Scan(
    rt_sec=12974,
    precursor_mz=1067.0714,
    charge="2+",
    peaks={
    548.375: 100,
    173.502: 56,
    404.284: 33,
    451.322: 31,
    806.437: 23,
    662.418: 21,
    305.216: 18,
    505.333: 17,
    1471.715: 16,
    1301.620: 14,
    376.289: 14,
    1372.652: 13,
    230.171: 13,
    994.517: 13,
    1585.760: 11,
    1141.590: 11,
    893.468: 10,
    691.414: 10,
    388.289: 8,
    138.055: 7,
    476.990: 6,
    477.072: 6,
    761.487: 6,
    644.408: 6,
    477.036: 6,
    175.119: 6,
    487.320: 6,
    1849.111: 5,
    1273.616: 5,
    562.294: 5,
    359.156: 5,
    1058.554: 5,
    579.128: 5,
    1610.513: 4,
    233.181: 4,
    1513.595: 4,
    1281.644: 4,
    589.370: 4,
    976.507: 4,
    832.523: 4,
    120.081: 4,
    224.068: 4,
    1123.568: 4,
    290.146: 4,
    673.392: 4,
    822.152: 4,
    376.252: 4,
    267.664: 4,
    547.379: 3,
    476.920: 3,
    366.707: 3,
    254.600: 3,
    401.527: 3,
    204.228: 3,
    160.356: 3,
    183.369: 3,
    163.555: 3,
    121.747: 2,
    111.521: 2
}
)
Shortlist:
- [TMTpro]-VTWDSTFC[Carbamidomethyl]AVNPK[TMTpro] - confident
Mods: a TMTpro tag on the N-terminus, carbamidomethylation on C8 and a TMTpro tag on K13; Elemental formula: C84[13C]14H151N19[15N]4O27S; Mass error: +2.9 ppm; Matched intensity: 65%; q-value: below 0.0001; Measured neutral mass: 2132.128 Da; Order not shown by the fragments: none
Identified fragments: 548.375 y2; 404.284 b1; 451.322 y1; 806.437 b4; 662.418 y3; 305.216 tag ion; 505.333 b2; 1471.715 b10; 1301.620 b8; 376.289 a1; 1372.652 b9; 994.517 b6; 1585.760 b11; 1141.590 b7; 893.468 b5; 691.414 b3; 761.487 y4; 644.408 y3-H2O; 487.320 b2-H2O; 1058.554 p-NH3^2; 976.507 b6-H2O; 832.523 y5; 120.081 F immonium; 1123.568 b7-H2O

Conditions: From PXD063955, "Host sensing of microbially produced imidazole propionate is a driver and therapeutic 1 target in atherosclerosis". Biological source: Mus musculus. The digesting enzyme was trypsin. Peptides were fragmented with HCD and the spectra were recorded on Orbitrap Fusion.